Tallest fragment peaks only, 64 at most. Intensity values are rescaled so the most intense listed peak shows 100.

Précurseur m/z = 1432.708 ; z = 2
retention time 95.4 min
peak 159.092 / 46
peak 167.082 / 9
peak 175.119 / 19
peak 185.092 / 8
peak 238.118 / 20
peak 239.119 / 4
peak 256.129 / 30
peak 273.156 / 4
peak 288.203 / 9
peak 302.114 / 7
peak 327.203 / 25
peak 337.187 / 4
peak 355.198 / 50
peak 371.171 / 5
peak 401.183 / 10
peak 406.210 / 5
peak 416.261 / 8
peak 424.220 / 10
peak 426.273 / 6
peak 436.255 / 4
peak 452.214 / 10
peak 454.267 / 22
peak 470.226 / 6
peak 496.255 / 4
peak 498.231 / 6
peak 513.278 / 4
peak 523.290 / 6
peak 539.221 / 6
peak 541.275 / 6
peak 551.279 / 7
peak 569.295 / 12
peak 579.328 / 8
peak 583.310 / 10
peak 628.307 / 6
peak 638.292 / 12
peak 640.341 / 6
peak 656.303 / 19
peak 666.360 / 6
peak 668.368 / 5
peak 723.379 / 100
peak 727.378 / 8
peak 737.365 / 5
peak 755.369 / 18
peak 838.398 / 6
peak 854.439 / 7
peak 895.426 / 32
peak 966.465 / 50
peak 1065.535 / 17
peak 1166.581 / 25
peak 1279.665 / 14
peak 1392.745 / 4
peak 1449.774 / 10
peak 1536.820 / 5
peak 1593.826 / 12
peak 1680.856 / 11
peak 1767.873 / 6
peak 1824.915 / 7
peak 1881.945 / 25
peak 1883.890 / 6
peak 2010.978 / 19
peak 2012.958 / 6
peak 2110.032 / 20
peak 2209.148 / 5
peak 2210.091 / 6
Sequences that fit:
#1 VDWPSAVVEGGSSGSGLLTVAGDGSYQLR	99%
Modifications: none
Chemical formula: C124H194N34O44
Explained intensity: 82%
Bond coverage: 25 of 28
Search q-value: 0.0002
Fragment assignments: imm(W) = 159.092 | int. PS-H2O = 167.082 | y1 = 175.119 | int. PS = 185.092 | int. PSA-H2O = 238.118 | int. PSA-H2O M+1 = 239.119 | int. PSA = 256.129 | y2 = 288.203 | int. DW = 302.114 | int. PSAV = 355.198 | int. WPS = 371.171 | b3 = 401.183 | y3 = 416.261 | int. PSAVV = 454.267 | b4 = 498.231 | y4 = 579.328 | int. PSAVVE = 583.310 | a6 = 628.307 | b6-H2O = 638.292 | b6 = 656.303 | y5 = 666.360 | y6 = 723.379 | a7 = 727.378 | b7-H2O = 737.365 | b7 = 755.369 | y7 = 838.398 | b8 = 854.439 | y8 = 895.426 | y9 = 966.465 | y10 = 1065.535 | y11 = 1166.581 | y12 = 1279.665 | y13 = 1392.745 | y14 = 1449.774 | y15 = 1536.820 | y16 = 1593.826 | y17 = 1680.856 | y18 = 1767.873 | y19 = 1824.915 | y20 = 1881.945 | y21 = 2010.978 | y22 = 2110.032

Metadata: Enzyme: trypsin. The instrument used was Q Exactive HF.